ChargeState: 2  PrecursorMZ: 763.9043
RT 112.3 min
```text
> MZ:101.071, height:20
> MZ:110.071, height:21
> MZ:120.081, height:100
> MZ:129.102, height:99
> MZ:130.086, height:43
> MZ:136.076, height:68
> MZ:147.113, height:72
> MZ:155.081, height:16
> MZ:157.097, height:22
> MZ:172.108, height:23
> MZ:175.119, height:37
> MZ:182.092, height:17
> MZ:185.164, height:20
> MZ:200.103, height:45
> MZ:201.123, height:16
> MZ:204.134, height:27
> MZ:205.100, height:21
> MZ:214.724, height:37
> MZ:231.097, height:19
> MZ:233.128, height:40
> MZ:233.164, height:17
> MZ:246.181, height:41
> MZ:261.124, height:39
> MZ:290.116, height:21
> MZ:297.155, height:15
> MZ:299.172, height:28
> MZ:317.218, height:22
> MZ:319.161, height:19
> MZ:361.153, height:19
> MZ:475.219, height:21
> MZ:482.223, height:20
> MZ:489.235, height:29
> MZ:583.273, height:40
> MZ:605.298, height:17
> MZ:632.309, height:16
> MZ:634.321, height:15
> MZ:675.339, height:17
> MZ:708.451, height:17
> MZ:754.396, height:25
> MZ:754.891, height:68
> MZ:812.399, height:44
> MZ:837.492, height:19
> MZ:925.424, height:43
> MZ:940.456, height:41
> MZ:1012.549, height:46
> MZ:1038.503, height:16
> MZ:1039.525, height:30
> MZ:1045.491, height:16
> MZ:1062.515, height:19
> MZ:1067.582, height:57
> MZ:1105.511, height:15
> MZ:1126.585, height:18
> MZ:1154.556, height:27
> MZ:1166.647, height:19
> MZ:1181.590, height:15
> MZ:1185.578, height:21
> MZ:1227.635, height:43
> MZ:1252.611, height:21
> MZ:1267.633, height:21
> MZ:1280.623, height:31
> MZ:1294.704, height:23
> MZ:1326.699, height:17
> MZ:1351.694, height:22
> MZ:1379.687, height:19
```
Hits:
1) TMGAVTEEGLHLIR (0.99)
Share of listed intensity explained: 17%
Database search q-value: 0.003
Measured neutral mass: 1525.794 Da
Stretches of unproven order: T1-M2, T6-E7, G9-I13
Matched peaks:
- 110.071: Imm-H
- 175.119: y1
- 205.100: a2
- 290.116: b3
- 361.153: b4
- 708.451: y6
- 754.891: prec-H2O²⁺
- 837.492: y7
- 1067.582: y9
- 1166.647: y10
- 1294.704: y12

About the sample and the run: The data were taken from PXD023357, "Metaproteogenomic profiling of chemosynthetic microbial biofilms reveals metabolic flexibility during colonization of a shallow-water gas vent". Recorded for this sample: organism: microbial mat metagenome (Epsilon- and Gammaproteobacteria); material: filamentous microbial biofilm; setting: shallow-water marine gas vent, about 3 m depth; extract: total protein, Laemmli buffer and urea, in-gel trypsin digest; method: label-free nanoLC-MS/MS, C18, Q Exactive HF, data-dependent acquisition. Protein digestion was performed with trypsin.